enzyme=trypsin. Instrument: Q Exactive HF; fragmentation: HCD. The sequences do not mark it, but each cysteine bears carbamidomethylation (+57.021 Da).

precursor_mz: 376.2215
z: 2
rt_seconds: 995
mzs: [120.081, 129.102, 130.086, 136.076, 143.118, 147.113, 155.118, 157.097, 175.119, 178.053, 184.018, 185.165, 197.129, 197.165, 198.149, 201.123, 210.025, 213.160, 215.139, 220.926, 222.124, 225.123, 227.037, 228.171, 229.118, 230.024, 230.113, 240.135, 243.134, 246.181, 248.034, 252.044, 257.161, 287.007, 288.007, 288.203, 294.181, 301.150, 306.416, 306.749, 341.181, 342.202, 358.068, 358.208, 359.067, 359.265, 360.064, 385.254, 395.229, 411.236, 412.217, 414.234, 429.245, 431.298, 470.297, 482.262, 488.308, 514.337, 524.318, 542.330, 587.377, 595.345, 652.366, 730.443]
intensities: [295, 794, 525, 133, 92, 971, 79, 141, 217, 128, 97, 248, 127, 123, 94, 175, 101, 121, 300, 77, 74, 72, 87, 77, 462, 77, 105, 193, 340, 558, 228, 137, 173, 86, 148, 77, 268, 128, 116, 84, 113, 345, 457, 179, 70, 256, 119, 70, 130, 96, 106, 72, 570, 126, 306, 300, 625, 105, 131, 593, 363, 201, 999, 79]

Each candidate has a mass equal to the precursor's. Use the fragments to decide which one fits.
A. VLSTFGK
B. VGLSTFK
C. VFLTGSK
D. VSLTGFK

Final answer: B, VGLSTFK.

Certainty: confident
What each peak is: 147.113 y1, 294.181 y2, 395.229 y3, 482.262 y4, 595.345 y5, 652.366 y6, 157.097 b2, 130.086 y1-NH3, 129.102 a2, 120.081 imm(F)